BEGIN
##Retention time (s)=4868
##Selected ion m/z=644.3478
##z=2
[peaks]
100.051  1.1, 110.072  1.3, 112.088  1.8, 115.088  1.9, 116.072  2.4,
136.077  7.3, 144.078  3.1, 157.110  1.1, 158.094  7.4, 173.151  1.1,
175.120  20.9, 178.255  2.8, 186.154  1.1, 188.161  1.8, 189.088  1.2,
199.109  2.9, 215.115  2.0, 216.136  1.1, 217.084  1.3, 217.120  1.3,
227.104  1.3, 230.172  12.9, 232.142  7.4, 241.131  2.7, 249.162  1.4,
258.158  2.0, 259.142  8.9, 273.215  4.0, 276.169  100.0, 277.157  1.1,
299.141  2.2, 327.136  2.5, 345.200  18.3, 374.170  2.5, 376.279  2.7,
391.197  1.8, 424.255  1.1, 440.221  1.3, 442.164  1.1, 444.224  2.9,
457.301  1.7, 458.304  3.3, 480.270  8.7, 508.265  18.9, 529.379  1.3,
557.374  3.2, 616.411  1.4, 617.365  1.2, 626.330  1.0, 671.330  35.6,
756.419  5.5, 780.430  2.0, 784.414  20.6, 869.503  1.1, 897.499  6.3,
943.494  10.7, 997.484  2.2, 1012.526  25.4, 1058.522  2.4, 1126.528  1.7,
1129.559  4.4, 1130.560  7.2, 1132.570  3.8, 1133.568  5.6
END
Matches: {"(tmt)-DYYIIDTR": 0.99}
Chemical formula: C56[13C]4H91N12[15N]O18
Share of listed intensity explained: 79%
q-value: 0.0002
From protein: Rhodanese domain protein (Dhaf_1225, B8G167)
Protein positions: 190-197
Precursor neutral mass: 1286.681 Da
Peak annotations: y2 276.17 | b3 671.33 | b6 1012.53 | y1 175.12 | b4 784.41 | b2 508.27 | b1 345.20 | whole tag 230.17 | y7 943.49 | y2-NH3 259.14 | a2 480.27 | y1-NH3 158.09 | imm(Y) 136.08 | b5 897.50 | a4 756.42 | y3-NH3 374.17 | internal YY 327.14 | internal YY-CO 299.14 | y2-H2O 258.16 | y6 780.43 | y3 391.20 | imm(R-NH3) 112.09 | internal YI-CO 249.16 | internal YYI 440.22 | internal DT 217.08 | y5 617.37 | internal DT-CO 189.09 | y1-H2O 157.11 | internal YI 277.16 | a5 869.50

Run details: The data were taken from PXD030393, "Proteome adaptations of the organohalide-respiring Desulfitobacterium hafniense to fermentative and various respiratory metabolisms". The specimen is from Desulfitobacterium hafniense DCB-2. Desulfitobacterium hafniense strain DCB-2 was grown in six conditions (pyruvate fermentation and five respiratory combinations of electron donors: pyruvate, lactate, H2; and acceptors: fumarate, the organohalide 3-chloro-4-hydroxyphenylacetate) to identify proteins linked to each energy metabolism. Triplicate cultures (18 samples) were split over two TMT10plex sets with a pooled bridge channel, each set fractionated into 12 OFF-Gel fractions. The sample was digested using trypsin. MS2 spectra: HCD, acquired on Orbitrap Fusion Lumos.